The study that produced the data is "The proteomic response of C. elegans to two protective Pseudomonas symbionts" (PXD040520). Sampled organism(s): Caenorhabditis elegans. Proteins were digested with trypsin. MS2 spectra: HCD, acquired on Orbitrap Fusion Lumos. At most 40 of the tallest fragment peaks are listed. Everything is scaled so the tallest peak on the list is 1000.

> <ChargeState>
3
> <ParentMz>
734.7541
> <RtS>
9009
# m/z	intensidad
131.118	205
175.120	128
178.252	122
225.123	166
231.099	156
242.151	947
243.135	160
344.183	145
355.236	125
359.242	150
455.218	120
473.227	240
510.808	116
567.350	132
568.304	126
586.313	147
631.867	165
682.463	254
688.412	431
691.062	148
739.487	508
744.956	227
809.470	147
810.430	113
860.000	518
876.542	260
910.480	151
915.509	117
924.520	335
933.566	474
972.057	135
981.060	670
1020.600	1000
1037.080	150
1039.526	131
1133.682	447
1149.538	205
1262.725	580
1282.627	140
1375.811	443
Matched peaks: 175.120 y1, 225.123 b2-NH3, 231.099 internal ET, 242.151 b2, 243.135 internal LE, 344.183 internal LET, 355.236 b3, 359.242 y3, 473.227 internal LETE, 510.808 y10(2+), 567.350 y11(2+), 568.304 b5-NH3, 631.867 y12(2+), 682.463 y6, 688.412 y13(2+), 739.487 y7, 744.956 y14(2+), 809.470 y15(2+), 810.430 b7-NH3, 860.000 y16(2+), 876.542 y8, 915.509 y17-H2O(2+), 924.520 y17(2+), 933.566 y9, 972.057 y18-H2O(2+), 981.060 y18(2+), 1020.600 y10, 1133.682 y11, 1262.725 y12, 1375.811 y13
Sequence: IQLETEILEISGHGPLILAR, probability 99%
Chemical formula: C99H168N26O30; Monoisotopic mass: 2201.2420 Da; Bond coverage: 15 of 19; Protein: ER membrane protein complex subunit 1 (emc-1, H2L0C0); Position in protein: 246-265; Residues whose order the peaks leave open: I1-Q2, P15-I17, L18-A19